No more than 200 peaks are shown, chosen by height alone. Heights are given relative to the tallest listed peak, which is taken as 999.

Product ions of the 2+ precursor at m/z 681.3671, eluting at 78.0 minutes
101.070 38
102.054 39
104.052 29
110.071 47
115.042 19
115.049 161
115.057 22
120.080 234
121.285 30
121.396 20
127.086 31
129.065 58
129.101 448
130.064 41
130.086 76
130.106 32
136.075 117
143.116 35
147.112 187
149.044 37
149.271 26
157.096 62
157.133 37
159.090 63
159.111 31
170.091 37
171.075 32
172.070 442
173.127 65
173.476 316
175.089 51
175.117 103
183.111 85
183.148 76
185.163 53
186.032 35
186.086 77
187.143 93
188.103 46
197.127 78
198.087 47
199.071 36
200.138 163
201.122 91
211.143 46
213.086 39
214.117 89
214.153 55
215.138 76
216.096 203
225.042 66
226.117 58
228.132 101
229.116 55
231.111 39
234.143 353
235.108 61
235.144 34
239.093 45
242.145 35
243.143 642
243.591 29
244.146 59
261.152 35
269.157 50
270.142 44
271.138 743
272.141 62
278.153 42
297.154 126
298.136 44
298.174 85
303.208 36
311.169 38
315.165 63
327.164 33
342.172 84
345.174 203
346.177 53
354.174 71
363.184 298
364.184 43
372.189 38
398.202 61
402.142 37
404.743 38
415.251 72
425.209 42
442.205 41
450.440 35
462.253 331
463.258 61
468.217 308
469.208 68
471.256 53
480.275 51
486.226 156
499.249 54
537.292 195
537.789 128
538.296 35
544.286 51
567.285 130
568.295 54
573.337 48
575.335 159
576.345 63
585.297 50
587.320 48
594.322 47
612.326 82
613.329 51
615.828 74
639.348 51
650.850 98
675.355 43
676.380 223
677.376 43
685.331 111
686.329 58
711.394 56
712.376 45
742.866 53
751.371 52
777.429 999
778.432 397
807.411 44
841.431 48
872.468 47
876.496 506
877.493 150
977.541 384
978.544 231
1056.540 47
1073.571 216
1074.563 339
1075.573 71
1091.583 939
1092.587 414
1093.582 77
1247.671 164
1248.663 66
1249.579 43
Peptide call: (carb)-AGVNTVTTLVESK, 90%
Chemical formula: C57H100N16O22
Precursor mass error: -0.1 ppm
Bonds covered: 12 of 12
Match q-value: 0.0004
Protein: 60S ribosomal protein L7a (ROHU_030687, A0A498LPH1)
Organism: Labeo rohita
Stretches of unproven order: none
Assignments:
imm. E 102.054
b1 115.049
y1-H2O 129.101
y1-NH3 130.086
y1-H2O+i 130.106
y1 147.112
int GV 157.096
b2 172.070
int TV-CO 173.127
int TV-H2O 183.111
int TL-CO 187.143
int NT-CO 188.103
int TL-H2O 197.127
int NT-H2O 198.087
int TV 201.122
int VN 214.117
int TL 215.138
int NT 216.096
int VE 229.116
y2 234.143
y2+i 235.144
a3 243.143
a3+i 244.146
b3 271.138
b3+i 272.141
int VNT-H2O 297.154
int VNT 315.165
y3-H2O 345.174
y3-H2O+i 346.177
y3 363.184
int VTTL 415.251
y4 462.253
y4+i 463.258
b5-H2O 468.217
y9-H2O(2+) 480.275
b5 486.226
y10-H2O(2+) 537.292
y10-H2O(2+)+i 537.789
y10-H2O(2+)+2i 538.296
b6-H2O 567.285
y5 575.335
b6 585.297
y11-NH3(2+) 587.320
y12-NH3(2+) 615.828
y6 676.380
y7 777.429
y7+i 778.432
y8 876.496
y8+i 877.493
y9 977.541
y9+i 978.544
y10-H2O 1073.571
y10-NH3 1074.563
y10-NH3+i 1075.573
y10 1091.583
y10+i 1092.587
y10+2i 1093.582
y12 1247.671

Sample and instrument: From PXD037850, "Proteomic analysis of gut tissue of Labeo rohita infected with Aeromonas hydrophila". The sample comes from Labeo rohita. Recorded for this sample: material: intestine tissue; treatment: vehicle (PBS injection); time: 48 hours post infection. The protease here was trypsin. Acquired on Orbitrap Fusion with HCD.